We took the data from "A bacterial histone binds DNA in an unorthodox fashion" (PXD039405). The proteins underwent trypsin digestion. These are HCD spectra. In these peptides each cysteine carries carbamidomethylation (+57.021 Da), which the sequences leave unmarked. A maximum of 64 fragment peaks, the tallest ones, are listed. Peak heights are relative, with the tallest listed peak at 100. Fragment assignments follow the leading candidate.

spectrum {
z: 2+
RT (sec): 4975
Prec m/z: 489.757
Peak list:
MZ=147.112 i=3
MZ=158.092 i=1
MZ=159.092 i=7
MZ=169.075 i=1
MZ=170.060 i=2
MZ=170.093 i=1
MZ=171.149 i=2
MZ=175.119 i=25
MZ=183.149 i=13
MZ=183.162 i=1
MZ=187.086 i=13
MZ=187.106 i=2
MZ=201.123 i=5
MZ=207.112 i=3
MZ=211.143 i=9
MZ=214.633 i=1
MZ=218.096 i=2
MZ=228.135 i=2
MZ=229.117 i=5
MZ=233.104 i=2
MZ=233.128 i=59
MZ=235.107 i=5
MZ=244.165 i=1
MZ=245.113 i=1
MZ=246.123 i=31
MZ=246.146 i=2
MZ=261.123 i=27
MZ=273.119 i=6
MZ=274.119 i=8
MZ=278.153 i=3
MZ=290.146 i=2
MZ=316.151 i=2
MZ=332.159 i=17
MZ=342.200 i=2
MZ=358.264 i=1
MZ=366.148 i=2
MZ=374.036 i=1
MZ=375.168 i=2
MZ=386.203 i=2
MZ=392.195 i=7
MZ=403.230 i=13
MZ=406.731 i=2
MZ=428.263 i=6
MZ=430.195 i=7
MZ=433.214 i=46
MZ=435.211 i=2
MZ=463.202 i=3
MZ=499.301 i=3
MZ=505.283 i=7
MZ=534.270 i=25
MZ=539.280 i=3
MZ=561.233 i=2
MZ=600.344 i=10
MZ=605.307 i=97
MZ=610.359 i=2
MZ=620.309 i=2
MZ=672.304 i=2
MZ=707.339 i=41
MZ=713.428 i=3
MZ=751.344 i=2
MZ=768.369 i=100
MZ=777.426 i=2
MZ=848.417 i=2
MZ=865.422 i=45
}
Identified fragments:
y1+: 175.119
y2+: 290.146
y3+: 403.230
y4+: 534.270
y5+: 605.307
y6+: 768.369
y7+: 865.422
y7++: 433.214
b2+: 211.143
y1-NH3+: 158.092
y2-NH3+: 273.119
y3-NH3+: 386.203
y6-NH3+: 751.344
a2+: 183.149
internal-ID-CO: 201.123
internal-YA-CO: 207.112
internal-ID: 229.117
internal-PY-CO: 233.128
internal-YA: 235.107
internal-PY: 261.123
internal-PYA: 332.159
internal-YAM: 366.148
internal-PYAM: 463.202
Sequence: IPYAMIDR [99%]
Modifications: none | Molecular formula: C44H71N11O12S | Monoisotopic mass: 977.5004 Da | Species: Bdellovibrio bacteriovorus | Precursor neutral mass: 977.499 Da | Residues whose order the peaks leave open: none
Further peaks fit a co-eluting peptide: SWSDLNMK (2+, m/z 490.73): y1+ 147.112, b2+ 274.119, y2+ 278.153, y3+ 392.195, y4+ 505.283, y5+ 620.309, y6+ 707.339